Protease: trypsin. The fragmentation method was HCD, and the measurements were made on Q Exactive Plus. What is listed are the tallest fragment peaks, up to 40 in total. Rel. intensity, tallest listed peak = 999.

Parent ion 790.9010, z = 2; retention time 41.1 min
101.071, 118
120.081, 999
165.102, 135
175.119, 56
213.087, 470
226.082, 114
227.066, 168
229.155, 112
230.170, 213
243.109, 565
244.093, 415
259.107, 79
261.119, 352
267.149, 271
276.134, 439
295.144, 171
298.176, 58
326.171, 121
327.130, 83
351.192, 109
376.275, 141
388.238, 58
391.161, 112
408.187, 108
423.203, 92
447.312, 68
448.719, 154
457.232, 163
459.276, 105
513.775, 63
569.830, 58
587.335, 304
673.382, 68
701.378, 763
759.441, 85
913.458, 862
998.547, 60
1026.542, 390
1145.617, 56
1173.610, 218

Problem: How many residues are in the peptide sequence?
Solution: Peptide length = 12 residues.

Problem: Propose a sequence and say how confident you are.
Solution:
* (tmt)-GTAQNPDIFFQN [secure, 99%]

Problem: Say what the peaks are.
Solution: {"F immonium": 120.08, "b7": 913.46, "b5": 701.38, "y2-H2O": 243.11, "internal-PD": 213.09, "internal-FQ": 276.13, "y2-NH3": 244.09, "b8": 1026.54, "y2": 261.12, "b4": 587.34, "internal-FF-CO": 267.15, "b9": 1173.61, "intact tag": 230.17, "internal-FF": 295.14, "internal-PDI": 326.17, "Q immonium": 101.07, "y3-NH3": 391.16, "y3": 408.19, "b3": 459.28, "internal-FFQ": 423.20, "internal-NPD": 327.13, "a5": 673.38, "a8": 998.55, "b2": 388.24, "a9": 1145.62}

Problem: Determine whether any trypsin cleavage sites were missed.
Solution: No missed sites.

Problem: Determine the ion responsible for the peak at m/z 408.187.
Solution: m/z 408.187, ion y3, the last 3 residues (FQN), charge 1+.